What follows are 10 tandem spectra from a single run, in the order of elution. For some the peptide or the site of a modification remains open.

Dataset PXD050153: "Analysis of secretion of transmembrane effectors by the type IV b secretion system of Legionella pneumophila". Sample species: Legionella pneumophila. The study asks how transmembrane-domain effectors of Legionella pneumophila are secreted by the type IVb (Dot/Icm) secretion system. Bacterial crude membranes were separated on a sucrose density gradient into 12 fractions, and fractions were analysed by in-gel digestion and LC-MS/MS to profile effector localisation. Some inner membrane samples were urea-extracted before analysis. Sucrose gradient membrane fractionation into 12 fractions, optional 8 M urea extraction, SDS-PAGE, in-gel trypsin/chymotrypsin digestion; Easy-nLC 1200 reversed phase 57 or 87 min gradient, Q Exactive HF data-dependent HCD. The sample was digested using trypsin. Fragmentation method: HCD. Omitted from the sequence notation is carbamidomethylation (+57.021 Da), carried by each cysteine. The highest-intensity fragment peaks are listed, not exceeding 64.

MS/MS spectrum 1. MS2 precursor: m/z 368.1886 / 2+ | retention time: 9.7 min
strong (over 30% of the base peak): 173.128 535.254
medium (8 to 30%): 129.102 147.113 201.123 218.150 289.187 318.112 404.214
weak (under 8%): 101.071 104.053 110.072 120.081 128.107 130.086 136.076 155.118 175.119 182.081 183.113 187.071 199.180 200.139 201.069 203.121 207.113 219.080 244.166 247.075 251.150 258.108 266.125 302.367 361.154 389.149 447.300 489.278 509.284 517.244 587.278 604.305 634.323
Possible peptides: {"TVMDAAK": "99%"}
Peaks accounted for: imm. M (104.053) | y1-H2O (129.102) | y1-NH3 (130.086) | y1 (147.113) | a2 (173.128) | b2-H2O (183.113) | DA internal (187.071) | y2-H2O (200.139) | b2 (201.123) | y2 (218.150) | MD-CO internal (219.080) | MD internal (247.075) | DAA internal (258.108) | y3 (289.187) | MDA internal (318.112) | MDAA internal (389.149) | y4 (404.214) | y5-H2O (517.244) | y5 (535.254) | y6 (634.323)

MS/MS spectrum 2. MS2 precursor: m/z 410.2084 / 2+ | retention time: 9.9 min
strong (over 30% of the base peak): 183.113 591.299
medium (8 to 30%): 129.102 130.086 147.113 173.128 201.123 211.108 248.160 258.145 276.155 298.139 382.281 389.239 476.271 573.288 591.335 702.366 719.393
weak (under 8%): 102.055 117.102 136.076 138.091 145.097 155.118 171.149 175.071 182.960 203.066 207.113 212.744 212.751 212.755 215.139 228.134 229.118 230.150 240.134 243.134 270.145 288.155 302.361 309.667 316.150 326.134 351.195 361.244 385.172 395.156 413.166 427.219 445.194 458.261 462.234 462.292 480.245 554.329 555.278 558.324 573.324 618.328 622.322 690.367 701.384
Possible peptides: {"EVDSIEK": "98%"}
Peaks accounted for: a1 (102.055) | y1-H2O (129.102) | y1-NH3 (130.086) | y1 (147.113) | DS-CO internal (175.071) | a2 (201.123) | DS internal (203.066) | b2-H2O (211.108) | IE-CO internal (215.139) | b2 (229.118) | IE internal (243.134) | y2-H2O (258.145) | y2 (276.155) | a3 (316.150) | b3-H2O (326.134) | y3 (389.239) | b4-H2O (413.166) | DSIE internal (445.194) | y4-H2O (458.261) | y4 (476.271) | y5-H2O (573.288) | y5 (591.299) | y6 (690.367)

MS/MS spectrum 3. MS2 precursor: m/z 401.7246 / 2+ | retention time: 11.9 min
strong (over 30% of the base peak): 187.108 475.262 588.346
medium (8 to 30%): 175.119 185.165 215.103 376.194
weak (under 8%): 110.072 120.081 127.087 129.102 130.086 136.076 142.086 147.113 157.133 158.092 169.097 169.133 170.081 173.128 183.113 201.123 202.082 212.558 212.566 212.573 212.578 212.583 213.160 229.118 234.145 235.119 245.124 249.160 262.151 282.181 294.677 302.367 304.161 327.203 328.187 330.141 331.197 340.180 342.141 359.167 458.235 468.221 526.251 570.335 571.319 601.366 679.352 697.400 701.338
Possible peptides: {"DVIVNSR": "90%"}
Peaks accounted for: y1-NH3 (158.092) | y1 (175.119) | VI-CO internal (185.165) | a2 (187.108) | NS internal (202.082) | VI internal (213.160) | b2 (215.103) | y2-NH3 (245.124) | y2 (262.151) | y5 2+ (294.677) | IVN internal (327.203) | b3 (328.187) | y3-NH3 (359.167) | y3 (376.194) | y4-NH3 (458.235) | y4 (475.262) | y5-H2O (570.335) | y5-NH3 (571.319) | y5 (588.346)

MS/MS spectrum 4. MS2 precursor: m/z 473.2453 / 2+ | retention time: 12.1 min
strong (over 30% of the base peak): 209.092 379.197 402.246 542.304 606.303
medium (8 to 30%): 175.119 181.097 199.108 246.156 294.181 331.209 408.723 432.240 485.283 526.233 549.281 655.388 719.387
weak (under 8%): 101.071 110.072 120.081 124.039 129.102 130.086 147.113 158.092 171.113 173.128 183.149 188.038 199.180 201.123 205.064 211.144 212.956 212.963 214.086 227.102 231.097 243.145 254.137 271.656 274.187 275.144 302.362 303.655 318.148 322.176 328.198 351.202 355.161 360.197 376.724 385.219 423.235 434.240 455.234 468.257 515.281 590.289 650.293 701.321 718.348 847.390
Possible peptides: {"EPIGM[+15.9949]AGVR": "99%"}
Protein match: Cell division protein FtsA (ftsA, A0AAN5P865)
Residues: 145-153
Peaks accounted for: y1-NH3 (158.092) | IG internal (171.113) | y1 (175.119) | PI-CO internal (183.149) | a2 (199.108) | GM[+15.9949] internal (205.064) | b2-H2O (209.092) | PI internal (211.144) | b2 (227.102) | y5-CH4SO 2+ (243.145) | y6-CH4SO 2+ (271.656) | y2 (274.187) | y5 2+ (275.144) | y6 2+ (303.655) | IGM[+15.9949] internal (318.148) | b3-H2O (322.176) | y7-CH4SO 2+ (328.198) | y3 (331.209) | y7 2+ (360.197) | y8-CH4SO 2+ (376.724) | b4-H2O (379.197) | y4-NH3 (385.219) | y4 (402.246) | y8 2+ (408.723) | y5-CH4SO (485.283) | b5-H2O (526.233) | y6-CH4SO (542.304) | y5 (549.281) | y6 (606.303) | y7-CH4SO (655.388) | y7 (719.387)

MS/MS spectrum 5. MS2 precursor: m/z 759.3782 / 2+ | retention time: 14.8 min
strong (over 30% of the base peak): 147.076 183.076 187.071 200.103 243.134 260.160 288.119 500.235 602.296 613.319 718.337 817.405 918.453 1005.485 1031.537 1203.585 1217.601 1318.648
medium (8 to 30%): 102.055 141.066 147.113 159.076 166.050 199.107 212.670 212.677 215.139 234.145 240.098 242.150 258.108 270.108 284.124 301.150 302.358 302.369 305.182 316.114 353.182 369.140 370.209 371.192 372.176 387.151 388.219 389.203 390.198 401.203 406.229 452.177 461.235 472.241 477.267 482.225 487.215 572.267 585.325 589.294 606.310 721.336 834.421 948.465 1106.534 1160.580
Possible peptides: unknown

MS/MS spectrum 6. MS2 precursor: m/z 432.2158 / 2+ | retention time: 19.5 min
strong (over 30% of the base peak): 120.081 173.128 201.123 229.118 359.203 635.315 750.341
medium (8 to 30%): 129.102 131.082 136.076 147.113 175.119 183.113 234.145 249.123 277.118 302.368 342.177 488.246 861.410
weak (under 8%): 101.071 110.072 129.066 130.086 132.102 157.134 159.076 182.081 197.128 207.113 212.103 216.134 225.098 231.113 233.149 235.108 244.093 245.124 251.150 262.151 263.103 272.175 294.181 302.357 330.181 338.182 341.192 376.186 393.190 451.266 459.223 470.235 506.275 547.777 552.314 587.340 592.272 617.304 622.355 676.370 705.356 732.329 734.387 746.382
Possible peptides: {"LDFEPSR": "98%"}
Peaks accounted for: imm. F (120.081) | y1 (175.119) | a2 (201.123) | b2 (229.118) | DF-CO internal (235.108) | y2-NH3 (245.124) | FE-CO internal (249.123) | y2 (262.151) | DF internal (263.103) | FE internal (277.118) | y3-H2O (341.192) | y3-NH3 (342.177) | y3 (359.203) | b3 (376.186) | y4-H2O (470.235) | y4 (488.246) | y5-H2O (617.304) | y5 (635.315) | y6-H2O (732.329) | y6 (750.341)

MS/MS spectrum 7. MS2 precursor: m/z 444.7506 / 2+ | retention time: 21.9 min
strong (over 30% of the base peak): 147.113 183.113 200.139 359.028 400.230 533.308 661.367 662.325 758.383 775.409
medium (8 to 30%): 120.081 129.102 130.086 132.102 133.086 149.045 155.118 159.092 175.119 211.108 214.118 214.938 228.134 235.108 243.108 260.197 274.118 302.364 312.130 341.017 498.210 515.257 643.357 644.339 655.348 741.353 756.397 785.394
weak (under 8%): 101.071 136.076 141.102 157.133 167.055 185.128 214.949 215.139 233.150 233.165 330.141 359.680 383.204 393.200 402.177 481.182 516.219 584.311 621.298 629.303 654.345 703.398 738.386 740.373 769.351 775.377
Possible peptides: {"INQSWLK": "90%"}
Peaks accounted for: imm. Q (101.071) | y1-H2O (129.102) | y1-NH3 (130.086) | y1 (147.113) | imm. W (159.092) | a2 (200.139) | b2-NH3 (211.108) | b2 (228.134) | NQ internal (243.108) | y2 (260.197) | SW internal (274.118) | NQS-H2O internal (312.130) | NQS internal (330.141) | QSW internal (402.177) | NQSW internal (516.219) | y4 (533.308) | b5 (629.303) | y5-H2O (643.357) | y5-NH3 (644.339) | y5 (661.367) | y6-NH3 (758.383) | y6 (775.409)

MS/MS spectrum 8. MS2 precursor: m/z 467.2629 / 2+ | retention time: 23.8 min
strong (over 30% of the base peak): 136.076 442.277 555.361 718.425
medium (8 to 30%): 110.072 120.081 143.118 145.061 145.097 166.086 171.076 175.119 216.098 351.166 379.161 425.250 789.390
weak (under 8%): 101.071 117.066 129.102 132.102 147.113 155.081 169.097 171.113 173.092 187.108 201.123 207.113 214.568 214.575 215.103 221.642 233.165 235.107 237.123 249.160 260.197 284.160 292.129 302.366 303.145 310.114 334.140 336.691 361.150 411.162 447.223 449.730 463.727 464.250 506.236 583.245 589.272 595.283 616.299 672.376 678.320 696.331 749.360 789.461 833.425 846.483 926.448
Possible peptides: unidentified

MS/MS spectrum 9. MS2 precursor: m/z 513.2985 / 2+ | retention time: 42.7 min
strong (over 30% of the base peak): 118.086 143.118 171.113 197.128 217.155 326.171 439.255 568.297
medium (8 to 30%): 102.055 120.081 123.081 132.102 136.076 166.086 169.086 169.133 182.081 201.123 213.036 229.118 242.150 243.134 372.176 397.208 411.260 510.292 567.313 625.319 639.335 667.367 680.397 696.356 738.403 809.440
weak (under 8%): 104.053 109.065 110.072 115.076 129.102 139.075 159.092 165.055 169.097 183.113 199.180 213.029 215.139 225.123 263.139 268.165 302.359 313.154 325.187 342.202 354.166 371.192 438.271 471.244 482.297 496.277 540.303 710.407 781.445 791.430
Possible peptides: {"GIAPVEIEVV": "95%"}
Peaks accounted for: imm. E (102.055) | y1 (118.086) | a2 (143.118) | b2 (171.113) | y2 (217.155) | b3 (242.150) | APV internal (268.165) | PVE internal (326.171) | VEI internal (342.202) | EIE-H2O internal (354.166) | EIE internal (372.176) | APVE internal (397.208) | b5 (438.271) | PVEI internal (439.255) | VEIE internal (471.244) | b6 (567.313) | PVEIE internal (568.297) | PVEIEV internal (667.367) | b7 (680.397) | a8 (781.445) | b8-H2O (791.430) | b8 (809.440)

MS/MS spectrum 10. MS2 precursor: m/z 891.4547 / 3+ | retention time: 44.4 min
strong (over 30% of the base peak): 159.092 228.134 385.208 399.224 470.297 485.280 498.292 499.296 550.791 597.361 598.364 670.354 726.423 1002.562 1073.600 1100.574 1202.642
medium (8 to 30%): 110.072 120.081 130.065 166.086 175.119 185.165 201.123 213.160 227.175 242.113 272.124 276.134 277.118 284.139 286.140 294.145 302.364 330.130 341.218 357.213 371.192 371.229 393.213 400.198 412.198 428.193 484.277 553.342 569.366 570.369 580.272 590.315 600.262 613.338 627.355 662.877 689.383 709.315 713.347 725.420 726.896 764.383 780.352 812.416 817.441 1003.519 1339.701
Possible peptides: no confident match